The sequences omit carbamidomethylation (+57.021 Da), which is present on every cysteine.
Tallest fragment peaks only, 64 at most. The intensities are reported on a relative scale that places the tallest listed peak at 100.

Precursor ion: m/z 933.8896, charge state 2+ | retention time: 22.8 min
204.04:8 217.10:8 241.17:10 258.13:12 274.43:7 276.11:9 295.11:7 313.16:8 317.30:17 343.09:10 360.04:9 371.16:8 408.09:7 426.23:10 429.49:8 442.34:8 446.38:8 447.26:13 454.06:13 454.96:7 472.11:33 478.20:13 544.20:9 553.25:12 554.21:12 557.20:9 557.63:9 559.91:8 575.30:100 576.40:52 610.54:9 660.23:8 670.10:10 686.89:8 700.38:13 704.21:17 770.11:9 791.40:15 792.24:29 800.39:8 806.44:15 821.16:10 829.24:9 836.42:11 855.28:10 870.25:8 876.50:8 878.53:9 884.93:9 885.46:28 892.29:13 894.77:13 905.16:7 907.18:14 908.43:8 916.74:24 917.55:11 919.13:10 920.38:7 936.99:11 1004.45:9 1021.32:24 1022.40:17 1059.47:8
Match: ESGDTVQEETSEPN(+0.98)SEK
Chance of being right: 95%
PTMs: deamidation on N14
Formula: C73H115N19O38
Monoisotopic mass: 1865.7650 Da
Error: -0.2 ppm
Intensity explained: 33%
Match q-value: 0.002
Source protein: p21-activated protein kinase-interacting protein 1 (Pak1ip1, Q9DCE5)
Neutral mass: 1865.765 Da
Peak annotations: {"217.10": "b2", "258.13": "y2-H2O", "276.11": "y2", "371.16": "b4-H2O", "472.11": "b5-H2O", "478.20": "y4", "557.20": "y5-H2O", "575.30": "y5", "704.21": "y6", "791.40": "y7", "829.24": "b8-NH3", "892.29": "y8", "1021.32": "y9", "1022.40": "y9 M+1"}

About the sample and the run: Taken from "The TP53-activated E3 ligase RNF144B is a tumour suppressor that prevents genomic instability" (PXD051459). Sample source (organism): Mus musculus. Sample details: material: oncogene-expressing (E1A, HRas G12V) mouse embryonic fibroblasts; genotype: Rnf144b knockdown (shRNA); medium: DMEM with 10% FBS. Enzymatic digestion was performed using trypsin. For these measurements the instrument was Orbitrap Eclipse and fragmentation was done by HCD. Fragment m/z values are accurate only to about 0.5.